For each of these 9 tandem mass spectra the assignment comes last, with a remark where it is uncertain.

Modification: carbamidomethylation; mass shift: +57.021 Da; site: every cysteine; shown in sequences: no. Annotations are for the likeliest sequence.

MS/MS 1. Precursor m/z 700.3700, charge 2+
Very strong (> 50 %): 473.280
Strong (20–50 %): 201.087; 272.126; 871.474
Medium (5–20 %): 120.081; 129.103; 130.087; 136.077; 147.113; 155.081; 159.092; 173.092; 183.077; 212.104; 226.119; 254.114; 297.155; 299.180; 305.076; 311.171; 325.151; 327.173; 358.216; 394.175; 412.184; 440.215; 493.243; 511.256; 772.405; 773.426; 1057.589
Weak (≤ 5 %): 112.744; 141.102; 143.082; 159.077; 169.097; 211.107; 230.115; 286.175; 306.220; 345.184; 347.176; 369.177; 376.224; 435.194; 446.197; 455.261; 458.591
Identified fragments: no ion series assigned
Likeliest peptide: unassigned

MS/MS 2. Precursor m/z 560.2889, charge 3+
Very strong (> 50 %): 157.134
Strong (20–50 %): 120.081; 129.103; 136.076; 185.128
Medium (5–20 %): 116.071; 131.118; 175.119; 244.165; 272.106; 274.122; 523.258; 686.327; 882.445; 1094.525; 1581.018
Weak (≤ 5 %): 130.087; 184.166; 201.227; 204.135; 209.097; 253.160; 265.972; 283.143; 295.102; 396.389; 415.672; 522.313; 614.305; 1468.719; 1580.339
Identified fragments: no ion series assigned
Likeliest peptide: no peptide assigned

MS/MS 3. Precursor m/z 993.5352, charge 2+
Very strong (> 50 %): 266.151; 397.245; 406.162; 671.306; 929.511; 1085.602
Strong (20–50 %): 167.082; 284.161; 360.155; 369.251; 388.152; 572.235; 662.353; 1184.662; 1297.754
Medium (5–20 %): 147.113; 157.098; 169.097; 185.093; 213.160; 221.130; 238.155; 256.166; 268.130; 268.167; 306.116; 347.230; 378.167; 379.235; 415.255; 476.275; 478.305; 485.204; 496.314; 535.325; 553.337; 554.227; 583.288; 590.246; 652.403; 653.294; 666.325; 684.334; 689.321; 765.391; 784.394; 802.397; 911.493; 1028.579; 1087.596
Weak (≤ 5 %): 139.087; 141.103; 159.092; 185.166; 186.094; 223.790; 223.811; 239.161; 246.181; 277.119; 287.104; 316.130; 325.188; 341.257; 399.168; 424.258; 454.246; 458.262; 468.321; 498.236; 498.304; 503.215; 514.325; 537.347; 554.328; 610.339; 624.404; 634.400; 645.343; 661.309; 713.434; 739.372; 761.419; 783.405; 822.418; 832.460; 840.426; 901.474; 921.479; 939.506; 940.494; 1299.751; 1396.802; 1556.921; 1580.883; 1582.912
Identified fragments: no ion series assigned
Likeliest peptide: unknown

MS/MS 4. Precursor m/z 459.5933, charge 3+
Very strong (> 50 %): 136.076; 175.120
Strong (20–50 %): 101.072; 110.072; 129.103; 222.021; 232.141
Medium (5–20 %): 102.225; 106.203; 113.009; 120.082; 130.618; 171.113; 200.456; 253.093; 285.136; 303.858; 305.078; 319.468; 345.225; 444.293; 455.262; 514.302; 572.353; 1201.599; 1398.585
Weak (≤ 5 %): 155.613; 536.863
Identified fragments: 175.120 -> y1 | 345.225 -> y3 | 444.293 -> y4 | 572.353 -> y5 | 514.302 -> b5 | 171.113 -> int VA | 455.262 -> int QQVV | 101.072 -> Imm-Q | 136.076 -> Imm-Y
Likeliest peptide: KSLNAYQQVVAR 0.90
PTMs: none
Calculated mass: 1375.7572 Da
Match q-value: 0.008
Order taken from the database: K1-A5, Y6-Q7, V10-A11

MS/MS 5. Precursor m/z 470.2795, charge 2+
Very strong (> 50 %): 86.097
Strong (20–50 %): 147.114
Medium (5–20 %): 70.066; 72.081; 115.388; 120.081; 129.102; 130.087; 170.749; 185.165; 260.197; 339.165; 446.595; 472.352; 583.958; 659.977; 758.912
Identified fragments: 147.114 -> y1 | 260.197 -> y2 | 472.352 -> y4 | 339.165 -> b3 | 129.102 -> y1-18 | 130.087 -> y1-17 | 72.081 -> Imm-V | 86.097 -> Imm-L/I
Likeliest peptide: (pyro)-QNLEIVIK 0.85
PTMs: cyclisation to pyroglutamate on the N-terminus
Calculated mass: 938.5437 Da
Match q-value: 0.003
Order taken from the database: Q1-L3, I5-V6

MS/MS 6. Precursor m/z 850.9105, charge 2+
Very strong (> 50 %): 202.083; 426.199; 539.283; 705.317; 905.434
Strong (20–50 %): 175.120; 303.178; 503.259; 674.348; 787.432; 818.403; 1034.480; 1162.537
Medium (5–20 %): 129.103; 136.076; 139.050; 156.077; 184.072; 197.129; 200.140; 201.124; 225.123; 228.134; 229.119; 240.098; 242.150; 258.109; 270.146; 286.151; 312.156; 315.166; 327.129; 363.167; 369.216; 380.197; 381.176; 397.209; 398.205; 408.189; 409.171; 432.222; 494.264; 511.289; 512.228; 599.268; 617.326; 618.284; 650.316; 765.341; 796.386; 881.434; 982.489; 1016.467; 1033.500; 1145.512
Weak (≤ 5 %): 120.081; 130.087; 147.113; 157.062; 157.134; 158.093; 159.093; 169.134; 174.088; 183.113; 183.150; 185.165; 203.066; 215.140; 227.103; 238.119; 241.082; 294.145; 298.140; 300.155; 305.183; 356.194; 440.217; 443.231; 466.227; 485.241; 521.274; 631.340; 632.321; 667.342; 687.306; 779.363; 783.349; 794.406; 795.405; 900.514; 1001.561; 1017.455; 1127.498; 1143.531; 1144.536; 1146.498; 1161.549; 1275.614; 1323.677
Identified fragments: no ion series assigned
Likeliest peptide: no reliable match

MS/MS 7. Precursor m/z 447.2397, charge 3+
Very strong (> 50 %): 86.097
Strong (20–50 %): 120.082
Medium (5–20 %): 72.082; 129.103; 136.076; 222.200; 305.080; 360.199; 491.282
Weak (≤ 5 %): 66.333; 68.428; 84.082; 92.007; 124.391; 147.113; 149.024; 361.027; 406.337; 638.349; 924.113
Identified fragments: no ion series assigned
Likeliest peptide: no confident match

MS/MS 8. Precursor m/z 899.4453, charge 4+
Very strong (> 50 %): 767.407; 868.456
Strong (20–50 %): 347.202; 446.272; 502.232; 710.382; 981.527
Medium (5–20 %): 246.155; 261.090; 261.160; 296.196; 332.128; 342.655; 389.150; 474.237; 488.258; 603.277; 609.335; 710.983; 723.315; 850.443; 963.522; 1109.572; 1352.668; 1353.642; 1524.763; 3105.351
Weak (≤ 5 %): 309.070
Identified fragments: no ion series assigned
Likeliest peptide: no confident match

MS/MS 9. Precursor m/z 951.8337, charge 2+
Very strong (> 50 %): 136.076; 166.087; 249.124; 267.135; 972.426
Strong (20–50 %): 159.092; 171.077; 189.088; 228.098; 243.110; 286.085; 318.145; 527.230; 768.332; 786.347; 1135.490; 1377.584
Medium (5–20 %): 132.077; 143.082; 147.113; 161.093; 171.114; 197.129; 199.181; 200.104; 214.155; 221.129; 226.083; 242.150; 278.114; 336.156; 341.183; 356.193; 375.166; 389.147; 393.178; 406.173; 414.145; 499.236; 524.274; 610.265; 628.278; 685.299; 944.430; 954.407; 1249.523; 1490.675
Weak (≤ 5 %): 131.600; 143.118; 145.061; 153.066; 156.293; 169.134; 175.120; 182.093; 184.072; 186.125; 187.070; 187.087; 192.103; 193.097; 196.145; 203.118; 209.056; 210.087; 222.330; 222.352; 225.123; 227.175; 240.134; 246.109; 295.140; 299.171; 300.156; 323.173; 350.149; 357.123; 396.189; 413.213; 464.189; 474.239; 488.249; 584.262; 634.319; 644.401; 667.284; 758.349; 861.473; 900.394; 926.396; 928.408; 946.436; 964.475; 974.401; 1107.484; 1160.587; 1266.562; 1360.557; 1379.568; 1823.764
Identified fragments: no ion series assigned
Likeliest peptide: unidentified

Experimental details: Organism(s): Sordaria macrospora. Protein digestion was performed with trypsin. The spectra were recorded on Q Exactive HF. These are deconvoluted peaks, so an ion of higher charge, the precursor included, can appear at its 1+ m/z.